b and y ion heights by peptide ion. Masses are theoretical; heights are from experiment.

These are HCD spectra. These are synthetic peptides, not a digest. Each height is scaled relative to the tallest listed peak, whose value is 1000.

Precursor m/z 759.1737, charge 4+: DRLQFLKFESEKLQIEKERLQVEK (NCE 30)
(773.43 1000) "b6"
(1067.08 714) "y17^2"
(660.35 571) "b5"
(993.55 571) "y16^2"
(147.11 428) "y1"
(901.51 428) "y7"
(929.03 428) "y15^2"
(963.19 428) "b23^3"
(513.28 286) "b4"
(524.80 286) "b8^2"
(589.32 286) "b9^2"
(711.73 286) "b17^3"
(756.94 286) "y12^2"
(761.41 286) "b12^2"
(887.16 286) "b21^3"
(276.16 143) "y2"
(700.40 143) "y11^2"
(820.99 143) "y13^2"
(1131.13 143) "y18^2"
(1131.61 143) "b18^2"

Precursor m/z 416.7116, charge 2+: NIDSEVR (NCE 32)
(605.29 1000) "y5"
(490.26 350) "y4"
(274.19 320) "y2"
(175.12 150) "y1"
(228.13 50) "b2"
(403.23 50) "y3"
(718.37 50) "y6"

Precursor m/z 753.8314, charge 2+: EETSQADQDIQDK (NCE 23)
(932.43 1000) "y8"
(861.39 670) "y7"
(390.20 490) "y3"
(624.79 480) "y11^2"
(262.14 300) "y2"
(618.31 260) "y5"
(1147.52 260) "y10"
(1060.49 250) "y9"
(259.09 210) "b2"
(1248.57 210) "y11"
(746.37 190) "y6"
(360.14 130) "b3"
(503.28 130) "y4"
(575.23 130) "b5"
(574.26 120) "y10^2"
(646.27 120) "b6"
(530.75 110) "y9^2"
(1117.46 90) "b10"
(147.11 70) "y1"
(447.17 60) "b4"
(761.29 60) "b7"
(889.35 50) "b8"
(1004.38 50) "b9"
(689.31 40) "y12^2"
(1245.52 40) "b11"
(1360.55 20) "b12"

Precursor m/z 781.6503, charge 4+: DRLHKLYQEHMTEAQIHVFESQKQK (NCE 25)
(711.02 1000) "b17^3"
(744.04 667) "b18^3"
(894.47 667) "y7"
(997.50 667) "b16^2"
(726.36 333) "b11^2"
(940.96 333) "b15^2"
(950.48 333) "b23^3"
(993.54 333) "y8"

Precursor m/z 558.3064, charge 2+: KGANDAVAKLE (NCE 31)
(484.78 1000) "b10^2"
(727.37 786) "b8"
(855.47 612) "b9"
(261.14 581) "y2"
(656.34 449) "b7"
(389.24 163) "y3"
(987.51 153) "y10"
(148.06 143) "y1"
(460.28 143) "y4"
(486.23 102) "b5"
(428.24 92) "b9^2"
(630.38 82) "y6"
(745.41 82) "y7"
(557.27 71) "b6"
(559.34 51) "y5"
(257.16 41) "b3"
(371.20 41) "b4"
(186.12 31) "b2"

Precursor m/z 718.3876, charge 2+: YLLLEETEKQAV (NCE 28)
(277.15 1000) "b2"
(390.24 520) "b3"
(933.45 390) "y8"
(1046.54 340) "y9"
(1159.62 280) "y10"
(804.41 190) "y7"
(189.12 150) "y2"
(445.28 140) "y4"
(675.37 140) "y6"
(1247.65 120) "b10"
(624.33 100) "b10^2"
(118.09 80) "y1"
(1119.59 80) "b9"
(503.32 70) "b4"
(574.32 70) "y5"
(991.50 70) "b8"
(632.37 60) "b5"
(317.18 50) "y3"
(659.85 50) "b11^2"
(761.41 50) "b6"
(1318.69 50) "b11"
(580.31 30) "y10^2"
(862.46 30) "b7"
(1272.70 30) "y11"

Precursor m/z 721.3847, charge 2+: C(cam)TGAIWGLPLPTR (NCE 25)
(939.54 1000) "y8"
(583.36 652) "y5"
(753.46 618) "y7"
(390.14 438) "b4"
(1052.63 326) "y9"
(503.23 292) "b5"
(373.22 236) "y3"
(1180.68 236) "y11"
(689.31 180) "b6"
(696.44 135) "y6"
(859.41 135) "b8"
(319.11 124) "b3"
(262.09 112) "b2"
(175.12 101) "y1"
(1069.55 101) "b10"
(746.33 56) "b7"
(1123.66 45) "y10"

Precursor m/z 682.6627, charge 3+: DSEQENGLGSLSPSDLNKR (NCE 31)
(829.45 1000) "y7"
(916.48 600) "y8"
(415.23 500) "y7^2"
(587.31 420) "y11^2"
(793.91 350) "y15^2"
(729.39 340) "y14^2"
(458.75 290) "y8^2"
(672.37 290) "y13^2"
(1173.62 230) "y11"
(857.94 190) "y16^2"
(203.07 180) "b2"
(530.34 160) "y4"
(1029.57 140) "y9"
(175.12 120) "y1"
(732.40 110) "y6"
(332.11 100) "b3"
(922.46 100) "y17^2"
(558.80 90) "y10^2"
(1116.60 90) "y10"
(515.29 80) "y9^2"
(589.21 80) "b5"
(643.86 80) "y12^2"
(645.37 70) "y5"
(417.26 50) "y3"
(460.17 50) "b4"
(303.21 40) "y2"
(760.27 40) "b7"
(366.70 10) "y6^2"

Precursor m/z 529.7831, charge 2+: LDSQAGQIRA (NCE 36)
(615.36 1000) "y6"
(544.32 790) "y5"
(830.45 590) "y8"
(945.47 400) "y9"
(229.12 340) "b2"
(743.42 210) "y7"
(246.16 110) "y2"
(359.24 100) "y3"
(813.41 70) "b8"
(487.30 60) "y4"
(316.15 40) "b3"
(444.21 10) "b4"
(515.25 10) "b5"

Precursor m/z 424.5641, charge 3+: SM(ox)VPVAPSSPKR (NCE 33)
(671.38 1000) "y6"
(235.07 870) "b2"
(742.42 710) "y7"
(336.20 280) "y6^2"
(469.77 280) "y9^2"
(371.71 230) "y7^2"
(841.49 210) "y8"
(574.33 190) "y5"
(175.12 120) "y1"
(334.14 120) "b3"
(400.27 80) "y3"
(487.30 80) "y4"
(519.31 50) "y10^2"
(938.54 30) "y9"
(200.64 20) "y3^2"
(421.25 20) "y8^2"
(431.20 20) "b4"
(530.26 20) "b5"
(601.30 20) "b6"

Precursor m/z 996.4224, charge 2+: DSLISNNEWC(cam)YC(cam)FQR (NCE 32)
(1563.61 1000) "y11"
(1119.45 800) "y7"
(316.15 729) "b3"
(933.37 729) "y6"
(773.34 471) "y5"
(610.28 428) "y4"
(450.25 314) "y3"
(1362.54 300) "y9"
(1248.49 286) "y8"
(1476.58 286) "y10"
(175.12 271) "y1"
(203.07 214) "b2"
(303.18 200) "y2"
(429.23 143) "b4"
(516.27 71) "b5"
(873.39 71) "b8"
(1676.69 71) "y12"